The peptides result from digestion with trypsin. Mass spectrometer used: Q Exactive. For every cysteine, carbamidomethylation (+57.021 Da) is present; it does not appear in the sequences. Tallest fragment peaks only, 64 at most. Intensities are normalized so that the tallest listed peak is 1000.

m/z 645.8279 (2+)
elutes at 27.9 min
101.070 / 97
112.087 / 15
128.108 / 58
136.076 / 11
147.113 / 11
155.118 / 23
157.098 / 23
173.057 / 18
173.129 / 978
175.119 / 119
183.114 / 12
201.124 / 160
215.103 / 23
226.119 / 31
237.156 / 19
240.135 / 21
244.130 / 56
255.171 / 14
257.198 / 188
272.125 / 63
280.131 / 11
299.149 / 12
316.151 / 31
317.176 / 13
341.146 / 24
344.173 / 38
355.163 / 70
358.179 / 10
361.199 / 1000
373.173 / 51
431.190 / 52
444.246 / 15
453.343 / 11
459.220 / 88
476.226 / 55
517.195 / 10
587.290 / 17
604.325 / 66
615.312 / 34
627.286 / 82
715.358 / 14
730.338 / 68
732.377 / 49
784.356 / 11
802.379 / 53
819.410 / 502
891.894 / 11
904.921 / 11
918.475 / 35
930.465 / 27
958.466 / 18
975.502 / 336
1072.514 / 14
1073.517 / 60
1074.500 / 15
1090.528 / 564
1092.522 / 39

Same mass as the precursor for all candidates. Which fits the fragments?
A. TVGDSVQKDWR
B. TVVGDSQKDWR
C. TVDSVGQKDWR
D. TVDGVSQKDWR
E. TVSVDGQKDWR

Answer D: TVDGVSQKDWR. How many b and y ions does each candidate match? 10 for A, 9 for B, 10 for C, 13 for D and 8 for E.

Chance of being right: 99%
Marked peaks:
  175.119 y1
  361.199 y2
  476.226 y3
  604.325 y4
  732.377 y5
  819.410 y6
  918.475 y7
  975.502 y8
  1090.528 y9
  201.124 b2
  316.151 b3
  373.173 b4
  930.465 b9
  344.173 y2-NH3
  587.290 y4-NH3
  715.358 y5-NH3
  358.179 y5-NH3++
  802.379 y6-NH3
  958.466 y8-NH3
  1072.514 y9-H2O
  1073.517 y9-NH3
  183.114 b2-H2O
  355.163 b4-H2O
  173.129 a2
  157.098 int(GV)
  173.057 int(DG)
  215.103 int(VD)
  244.130 int(KD)
  272.125 int(VDG)
  459.220 int(SQKD)
  101.070 Imm-Q
  112.087 Imm-R-NH3